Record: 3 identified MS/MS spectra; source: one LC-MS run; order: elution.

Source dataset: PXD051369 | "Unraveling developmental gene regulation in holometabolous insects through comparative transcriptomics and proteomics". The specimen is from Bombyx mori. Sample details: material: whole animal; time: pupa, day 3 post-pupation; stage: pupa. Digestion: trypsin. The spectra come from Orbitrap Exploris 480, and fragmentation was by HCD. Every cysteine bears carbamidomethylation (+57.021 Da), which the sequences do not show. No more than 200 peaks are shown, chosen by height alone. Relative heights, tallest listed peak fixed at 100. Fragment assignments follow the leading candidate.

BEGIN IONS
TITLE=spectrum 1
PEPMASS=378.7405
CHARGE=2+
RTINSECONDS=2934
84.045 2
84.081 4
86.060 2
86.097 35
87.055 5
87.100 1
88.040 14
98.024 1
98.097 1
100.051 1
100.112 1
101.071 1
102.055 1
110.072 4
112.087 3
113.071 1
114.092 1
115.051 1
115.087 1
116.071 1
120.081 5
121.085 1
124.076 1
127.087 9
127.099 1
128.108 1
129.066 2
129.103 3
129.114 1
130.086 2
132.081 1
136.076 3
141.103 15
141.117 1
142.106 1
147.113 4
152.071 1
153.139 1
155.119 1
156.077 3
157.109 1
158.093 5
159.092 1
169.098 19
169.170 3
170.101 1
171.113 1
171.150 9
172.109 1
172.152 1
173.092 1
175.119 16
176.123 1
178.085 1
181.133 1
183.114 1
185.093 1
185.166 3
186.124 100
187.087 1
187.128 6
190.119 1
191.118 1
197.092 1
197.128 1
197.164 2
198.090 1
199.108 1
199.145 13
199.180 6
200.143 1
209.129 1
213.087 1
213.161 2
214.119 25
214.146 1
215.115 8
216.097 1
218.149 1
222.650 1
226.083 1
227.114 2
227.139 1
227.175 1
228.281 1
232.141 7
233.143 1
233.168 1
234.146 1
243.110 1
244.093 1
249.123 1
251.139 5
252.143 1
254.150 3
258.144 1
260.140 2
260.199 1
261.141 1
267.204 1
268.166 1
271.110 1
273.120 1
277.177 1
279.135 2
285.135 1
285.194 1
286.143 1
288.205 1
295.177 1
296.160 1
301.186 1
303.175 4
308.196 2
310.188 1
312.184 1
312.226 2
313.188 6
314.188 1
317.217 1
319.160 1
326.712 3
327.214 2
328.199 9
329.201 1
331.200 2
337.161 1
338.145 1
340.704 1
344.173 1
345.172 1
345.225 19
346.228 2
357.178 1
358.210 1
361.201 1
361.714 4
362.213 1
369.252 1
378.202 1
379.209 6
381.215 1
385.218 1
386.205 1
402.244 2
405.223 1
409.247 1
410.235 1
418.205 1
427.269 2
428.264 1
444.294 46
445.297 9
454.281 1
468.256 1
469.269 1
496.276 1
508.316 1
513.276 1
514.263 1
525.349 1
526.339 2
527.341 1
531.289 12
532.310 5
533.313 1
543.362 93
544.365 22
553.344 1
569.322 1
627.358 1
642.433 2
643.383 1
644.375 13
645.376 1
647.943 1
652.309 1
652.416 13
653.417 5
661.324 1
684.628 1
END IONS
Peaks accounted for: imm(L/I) (86.10), a1 (87.06), imm(L/I) M+1 (87.10), imm(R-17) (112.09), imm(R) (129.11), y1-18 (157.11), y1-17 (158.09), LG internal (171.11), VV-28 internal (171.15), VV-28 internal M+1 (172.15), y1 (175.12), y1 M+1 (176.12), VL-28 internal (185.17), a2 (186.12), a2 M+1 (187.13), b2-17 (197.09), VV internal (199.15), VL internal (213.16), b2 (214.12), y2-17 (215.12), y4^2 (222.65), y2 (232.14), y2 M+1 (233.14), a3 (285.19), b3-18 (295.18), b3-17 (296.16), b3 (313.19), y3-18 (327.21), y3-17 (328.20), y3-17 M+1 (329.20), y3 (345.23), y3 M+1 (346.23), VVLG internal (369.25), y4-17 (427.27), y4 (444.29), y4 M+1 (445.30), b5-17 (508.32), y5-17 (526.34), y5-17 M+1 (527.34), y5 (543.36), y5 M+1 (544.37), y6 (642.43)
Ranked matches:
* NVVVLGR (confident, 99%)
Calculated mass: 755.4654 Da; Precursor mass error: +1.4 ppm

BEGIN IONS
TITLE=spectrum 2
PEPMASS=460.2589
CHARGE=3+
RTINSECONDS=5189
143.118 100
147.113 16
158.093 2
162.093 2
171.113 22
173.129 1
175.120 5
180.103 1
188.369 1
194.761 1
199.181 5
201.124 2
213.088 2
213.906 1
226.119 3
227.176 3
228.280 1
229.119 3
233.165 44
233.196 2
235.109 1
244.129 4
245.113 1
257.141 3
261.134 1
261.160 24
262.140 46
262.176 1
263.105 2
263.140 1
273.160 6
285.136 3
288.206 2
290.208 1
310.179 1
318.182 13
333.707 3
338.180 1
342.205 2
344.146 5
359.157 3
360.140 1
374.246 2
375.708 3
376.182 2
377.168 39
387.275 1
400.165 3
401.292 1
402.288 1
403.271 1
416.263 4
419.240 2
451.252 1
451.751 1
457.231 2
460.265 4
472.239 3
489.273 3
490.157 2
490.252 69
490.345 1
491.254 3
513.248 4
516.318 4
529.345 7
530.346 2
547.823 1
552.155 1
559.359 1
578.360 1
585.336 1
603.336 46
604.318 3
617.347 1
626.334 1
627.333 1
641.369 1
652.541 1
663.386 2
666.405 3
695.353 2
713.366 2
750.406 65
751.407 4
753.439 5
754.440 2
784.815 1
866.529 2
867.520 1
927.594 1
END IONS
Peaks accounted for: y1-17 (158.09), y1 (175.12), a2 (257.14), b2 (285.14), y2 (288.21), y5^2 (333.71), b3 (400.17), y3 (416.26), b4 (513.25), y4 (529.35), y4 M+1 (530.35), y9^2 (547.82), b5 (626.33), y5 (666.41), b6-18 (695.35), b6 (713.37), y6 (753.44), y6 M+1 (754.44), y7 (866.53)
Ranked matches:
* HFDLLSHIQLR (probable, 90%)
Calculated mass: 1377.7517 Da; Precursor mass error: +2.3 ppm
Likely co-fragmented peptide: GLFIIDDK (2+), giving y1 (147.11), b2 (171.11), y2 (262.14), b3 (318.18), y3 (377.17), y4 (490.25), y5 (603.34), y6 (750.41)

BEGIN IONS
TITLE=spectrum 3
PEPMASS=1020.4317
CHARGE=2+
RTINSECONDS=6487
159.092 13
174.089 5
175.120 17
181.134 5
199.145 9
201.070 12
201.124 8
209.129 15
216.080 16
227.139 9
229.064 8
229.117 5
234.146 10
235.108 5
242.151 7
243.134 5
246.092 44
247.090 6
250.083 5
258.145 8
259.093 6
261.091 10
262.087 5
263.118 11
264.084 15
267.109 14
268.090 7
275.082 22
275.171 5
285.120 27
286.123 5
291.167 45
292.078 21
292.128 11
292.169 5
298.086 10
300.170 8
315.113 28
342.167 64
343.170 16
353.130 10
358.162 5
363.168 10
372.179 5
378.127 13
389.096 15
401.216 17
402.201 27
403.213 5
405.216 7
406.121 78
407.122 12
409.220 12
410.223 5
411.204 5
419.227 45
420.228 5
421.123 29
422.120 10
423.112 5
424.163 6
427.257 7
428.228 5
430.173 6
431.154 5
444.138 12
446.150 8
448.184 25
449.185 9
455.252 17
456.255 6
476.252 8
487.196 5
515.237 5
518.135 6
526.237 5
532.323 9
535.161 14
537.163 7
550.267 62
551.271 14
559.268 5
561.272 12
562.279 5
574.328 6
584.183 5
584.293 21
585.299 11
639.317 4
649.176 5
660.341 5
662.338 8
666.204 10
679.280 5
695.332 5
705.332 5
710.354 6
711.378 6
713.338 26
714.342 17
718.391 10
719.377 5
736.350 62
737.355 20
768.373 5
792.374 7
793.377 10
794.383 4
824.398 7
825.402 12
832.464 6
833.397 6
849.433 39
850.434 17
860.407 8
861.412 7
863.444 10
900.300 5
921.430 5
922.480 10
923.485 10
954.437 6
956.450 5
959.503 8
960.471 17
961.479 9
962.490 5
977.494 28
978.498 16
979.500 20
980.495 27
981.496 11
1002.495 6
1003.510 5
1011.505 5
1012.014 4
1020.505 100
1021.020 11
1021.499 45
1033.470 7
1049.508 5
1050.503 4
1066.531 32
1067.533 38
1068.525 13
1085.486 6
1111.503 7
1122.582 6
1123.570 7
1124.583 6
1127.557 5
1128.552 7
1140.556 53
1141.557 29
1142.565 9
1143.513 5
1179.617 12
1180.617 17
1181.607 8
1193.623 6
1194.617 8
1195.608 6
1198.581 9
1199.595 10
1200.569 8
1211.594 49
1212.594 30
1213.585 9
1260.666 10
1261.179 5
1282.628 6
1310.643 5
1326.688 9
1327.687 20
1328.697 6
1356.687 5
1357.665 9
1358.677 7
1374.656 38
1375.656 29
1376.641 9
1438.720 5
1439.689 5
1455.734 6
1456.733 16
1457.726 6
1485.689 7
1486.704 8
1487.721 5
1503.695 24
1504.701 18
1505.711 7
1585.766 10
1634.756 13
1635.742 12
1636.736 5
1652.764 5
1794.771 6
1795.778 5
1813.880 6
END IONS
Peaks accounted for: imm(W) (159.09), b2-17 (229.06), y2 (234.15), YA internal (235.11), QL internal (242.15), b2 (246.09), ME internal (261.09), CM-28 internal (264.08), NC internal (275.08), y3 (291.17), CM internal (292.08), YQ internal (292.13), y3 M+1 (292.17), LW internal (300.17), AYQ internal (363.17), a3 (378.13), b3-17 (389.10), y4-18 (401.22), y4-17 (402.20), YQL internal (405.22), b3 (406.12), b3 M+1 (407.12), y4 (419.23), y4 M+1 (420.23), CME internal (421.12), QLW internal (428.23), AYQL internal (476.25), b4 (537.16), y5 (550.27), y5 M+1 (551.27), QLWM internal (559.27), CMEY internal (584.18), b5-17 (649.18), b5 (666.20), y6 (736.35), y6 M+1 (737.36), y7 (849.43), y7 M+1 (850.43), y8-17 (960.47), y8-17 M+1 (961.48), y8-17 M+2 (962.49), y8 (977.49), y8 M+1 (978.50), y9 (1140.56), y9 M+1 (1141.56), y9 M+2 (1142.57), y10 (1211.59), y10 M+1 (1212.59), y11 (1374.66), y11 M+1 (1375.66), y12-18 (1485.69), y12-18 M+1 (1486.70), y12 (1503.70), y12 M+1 (1504.70), y12 M+2 (1505.71), y14 (1794.77), y14 M+1 (1795.78)
Ranked matches:
* MNCMEYAYQLWMQGSK (confident, 99%)
Calculated mass: 2038.8409 Da; Precursor mass error: +3.9 ppm